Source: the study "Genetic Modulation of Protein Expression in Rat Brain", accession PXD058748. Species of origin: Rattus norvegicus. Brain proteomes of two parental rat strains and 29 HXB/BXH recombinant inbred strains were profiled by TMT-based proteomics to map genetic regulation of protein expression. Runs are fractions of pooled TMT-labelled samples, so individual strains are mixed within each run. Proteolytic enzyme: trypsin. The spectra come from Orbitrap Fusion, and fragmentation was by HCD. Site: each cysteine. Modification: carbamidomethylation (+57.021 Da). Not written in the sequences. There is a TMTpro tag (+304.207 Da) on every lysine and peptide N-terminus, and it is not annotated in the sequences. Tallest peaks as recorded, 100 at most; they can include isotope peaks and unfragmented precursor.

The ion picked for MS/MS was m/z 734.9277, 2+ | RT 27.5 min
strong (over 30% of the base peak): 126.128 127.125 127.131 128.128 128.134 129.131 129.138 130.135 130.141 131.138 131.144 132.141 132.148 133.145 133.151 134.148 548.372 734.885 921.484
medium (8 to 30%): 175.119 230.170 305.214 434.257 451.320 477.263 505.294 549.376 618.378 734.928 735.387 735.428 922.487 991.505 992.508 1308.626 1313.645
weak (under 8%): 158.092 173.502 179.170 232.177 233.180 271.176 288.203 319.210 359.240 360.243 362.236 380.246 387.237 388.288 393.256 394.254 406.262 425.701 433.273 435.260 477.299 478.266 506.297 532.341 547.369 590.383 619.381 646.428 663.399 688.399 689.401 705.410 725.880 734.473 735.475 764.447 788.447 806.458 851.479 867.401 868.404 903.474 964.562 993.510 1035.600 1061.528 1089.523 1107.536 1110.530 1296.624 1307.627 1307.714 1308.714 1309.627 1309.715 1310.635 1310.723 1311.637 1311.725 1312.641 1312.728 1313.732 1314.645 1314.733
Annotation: 451.320 (y1) | 548.372 (y2) | 663.399 (y3) | 764.447 (y4) | 851.479 (y5) | 964.562 (y6) | 1035.600 (y7) | 434.257 (b1) | 505.294 (b2) | 618.378 (b3) | 705.410 (b4) | 806.458 (b5) | 921.484 (b6) | 788.447 (b5-H2O) | 903.474 (b6-H2O) | 406.262 (a1) | 477.299 (a2) | 590.383 (a3) | 734.928 (precursor^2) | 305.214 (tag ion) | 126.128 (reporter) | 127.125 (reporter) | 127.131 (reporter) | 128.128 (reporter) | 128.134 (reporter) | 129.131 (reporter) | 129.138 (reporter) | 130.135 (reporter) | 130.141 (reporter) | 131.138 (reporter) | 131.144 (reporter) | 132.141 (reporter) | 132.148 (reporter) | 133.145 (reporter) | 133.151 (reporter) | 134.148 (reporter) | 435.260 (b1 iso1) | 506.297 (b2 iso1) | 549.376 (y2 iso1) | 619.381 (b3 iso1) | 735.428 (precursor^2 iso1) | 922.487 (b6 iso1)
ID: EALSTDPK [99%]
Precursor mass error: -1.5 ppm
Matched intensity: 76%
Cleavages seen: 7 of 7
Species: Rattus norvegicus